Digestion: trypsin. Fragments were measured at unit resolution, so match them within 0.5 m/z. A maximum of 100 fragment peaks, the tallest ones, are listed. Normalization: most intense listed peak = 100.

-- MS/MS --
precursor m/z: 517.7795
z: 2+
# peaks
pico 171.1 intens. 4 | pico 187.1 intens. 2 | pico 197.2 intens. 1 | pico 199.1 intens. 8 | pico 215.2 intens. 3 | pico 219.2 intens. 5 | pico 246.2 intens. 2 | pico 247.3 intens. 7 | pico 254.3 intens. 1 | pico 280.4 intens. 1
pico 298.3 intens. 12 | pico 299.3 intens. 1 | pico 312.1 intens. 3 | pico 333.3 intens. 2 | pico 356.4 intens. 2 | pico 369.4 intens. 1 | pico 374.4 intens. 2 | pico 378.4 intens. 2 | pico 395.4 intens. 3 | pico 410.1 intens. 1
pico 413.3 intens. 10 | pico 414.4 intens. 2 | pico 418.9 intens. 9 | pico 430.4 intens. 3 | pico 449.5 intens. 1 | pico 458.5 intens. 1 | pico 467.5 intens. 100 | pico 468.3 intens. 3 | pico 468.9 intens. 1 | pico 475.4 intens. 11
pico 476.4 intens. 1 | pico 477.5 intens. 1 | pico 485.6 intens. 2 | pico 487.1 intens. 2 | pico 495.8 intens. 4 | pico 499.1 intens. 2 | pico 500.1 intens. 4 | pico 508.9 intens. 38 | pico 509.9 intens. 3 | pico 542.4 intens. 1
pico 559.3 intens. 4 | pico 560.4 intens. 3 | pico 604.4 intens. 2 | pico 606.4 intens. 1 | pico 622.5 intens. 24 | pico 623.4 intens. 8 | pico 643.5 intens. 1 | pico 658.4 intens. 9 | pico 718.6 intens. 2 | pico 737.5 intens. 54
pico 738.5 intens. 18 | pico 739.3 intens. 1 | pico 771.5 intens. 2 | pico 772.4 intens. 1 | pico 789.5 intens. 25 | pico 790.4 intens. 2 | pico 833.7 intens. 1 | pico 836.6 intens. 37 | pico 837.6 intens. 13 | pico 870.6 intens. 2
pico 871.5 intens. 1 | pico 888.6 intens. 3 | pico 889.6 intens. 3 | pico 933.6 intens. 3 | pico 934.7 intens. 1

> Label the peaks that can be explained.
475.4 (y4), 622.5 (y5), 737.5 (y6), 836.6 (y7), 418.9 (y7^2), 933.6 (y8), 467.5 (y8^2), 199.1 (b2), 298.3 (b3), 413.3 (b4), 560.4 (b5), 789.5 (b7), 888.6 (b8), 395.4 (b4-18), 771.5 (b7-18), 870.6 (b8-18), 171.1 (a2), 508.9 (p-18^2), 414.4 (b4 iso1), 476.4 (y4 iso1), 623.4 (y5 iso1), 738.5 (y6 iso1), 790.4 (b7 iso1), 837.6 (y7 iso1), 934.7 (y8 iso1)

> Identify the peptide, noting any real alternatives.
1. TPVDFTQVK, probability 0.99